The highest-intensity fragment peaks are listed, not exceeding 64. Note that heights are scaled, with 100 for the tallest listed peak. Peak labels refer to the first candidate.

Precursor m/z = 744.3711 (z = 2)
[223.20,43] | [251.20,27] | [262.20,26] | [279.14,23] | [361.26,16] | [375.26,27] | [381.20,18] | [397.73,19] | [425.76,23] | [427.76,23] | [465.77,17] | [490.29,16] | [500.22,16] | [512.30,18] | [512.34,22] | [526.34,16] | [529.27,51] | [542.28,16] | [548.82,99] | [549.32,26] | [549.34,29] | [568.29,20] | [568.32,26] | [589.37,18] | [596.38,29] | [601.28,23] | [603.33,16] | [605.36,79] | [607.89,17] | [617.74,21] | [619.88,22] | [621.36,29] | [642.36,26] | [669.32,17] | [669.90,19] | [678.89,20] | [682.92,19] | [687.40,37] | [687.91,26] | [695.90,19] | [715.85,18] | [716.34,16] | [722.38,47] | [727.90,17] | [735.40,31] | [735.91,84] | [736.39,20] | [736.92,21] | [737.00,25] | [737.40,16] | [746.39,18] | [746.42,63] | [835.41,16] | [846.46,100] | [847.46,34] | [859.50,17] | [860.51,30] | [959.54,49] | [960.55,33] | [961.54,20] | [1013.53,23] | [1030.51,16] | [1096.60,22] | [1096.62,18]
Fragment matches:
251.20 → a(2)
279.14 → b(2)
375.26 → y(3)
490.29 → y(4)
529.27 → b(4)
548.82 → y(9)++
603.33 → y(5)
605.36 → y(10)++
642.36 → b(5)
735.40 → p-H2O++
846.46 → y(7)
847.46 → y(7) isotope
959.54 → y(8)
960.55 → y(8) isotope
1096.60 → y(9)
Putative peptide: DYLHLNEIDEVK
ID confidence: near certain, 99%
Could also be: none close
PTMs: none | Matched intensity: 35% | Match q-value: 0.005 | Protein: U1 SNP1-associating protein 1 (USA1, Q03714) | Species: Saccharomyces cerevisiae | Measured neutral mass: 1486.728 Da

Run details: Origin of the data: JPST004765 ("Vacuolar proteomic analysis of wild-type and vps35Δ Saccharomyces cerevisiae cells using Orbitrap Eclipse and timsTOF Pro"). The biological material was derived from Saccharomyces cerevisiae. Conditions of this sample: strain: BY4741; material: isolated vacuoles; genotype: vps35 deletion; time: stationary phase. Enzyme: trypsin. MS2 resolution: low (0.5 m/z tolerance).